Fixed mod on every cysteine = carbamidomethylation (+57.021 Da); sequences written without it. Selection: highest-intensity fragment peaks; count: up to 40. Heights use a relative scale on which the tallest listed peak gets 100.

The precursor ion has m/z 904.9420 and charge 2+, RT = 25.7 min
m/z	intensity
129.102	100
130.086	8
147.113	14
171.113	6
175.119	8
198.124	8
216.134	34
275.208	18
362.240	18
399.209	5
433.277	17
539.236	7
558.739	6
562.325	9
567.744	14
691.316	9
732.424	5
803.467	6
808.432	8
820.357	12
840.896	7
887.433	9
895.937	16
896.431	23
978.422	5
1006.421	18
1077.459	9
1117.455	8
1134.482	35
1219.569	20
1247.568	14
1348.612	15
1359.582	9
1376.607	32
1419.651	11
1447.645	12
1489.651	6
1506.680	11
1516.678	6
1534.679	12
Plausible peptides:
* QNRYEEGEAGIEASKK (0.99)
Elemental formula: C75H121N23O29; Calculated monoisotopic mass: 1807.8701 Da; Explained intensity: 94%; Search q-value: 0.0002; Protein match: Glutamate mutase epsilon subunit (glmE, Q73KI2); Species: Treponema denticola; Residues whose order the peaks leave open: Q1-R3, Y4-E5, G7-E8
Peaks accounted for: 129.102 -> y1-H2O; 130.086 -> y1-NH3; 147.113 -> y1; 171.113 -> internal-GI; 198.124 -> internal-SK-H2O; 216.134 -> internal-SK; 275.208 -> y2; 362.240 -> y3; 399.209 -> b3; 433.277 -> y4; 539.236 -> b9^2; 558.739 -> b10-H2O^2; 562.325 -> y5; 567.744 -> b10^2; 691.316 -> b5; 732.424 -> y7; 803.467 -> y8; 820.357 -> b6; 895.937 -> prec-H2O^2; 896.431 -> prec-NH3^2; 978.422 -> a8; 1006.421 -> b8; 1077.459 -> b9; 1117.455 -> b10-NH3; 1134.482 -> b10; 1219.569 -> a11; 1247.568 -> b11; 1348.612 -> a12; 1359.582 -> b12-NH3; 1376.607 -> b12; 1419.651 -> a13; 1447.645 -> b13; 1506.680 -> a14; 1516.678 -> b14-H2O; 1534.679 -> b14

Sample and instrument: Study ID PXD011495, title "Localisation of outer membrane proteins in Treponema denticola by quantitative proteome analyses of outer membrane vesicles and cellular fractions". The biological source of the sample is Treponema denticola ATCC 35405. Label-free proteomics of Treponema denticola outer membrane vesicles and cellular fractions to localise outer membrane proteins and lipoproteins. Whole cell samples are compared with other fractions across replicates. Sample details: strain: ATCC 35405. The peptides result from digestion with trypsin. MS instrument: Q Exactive.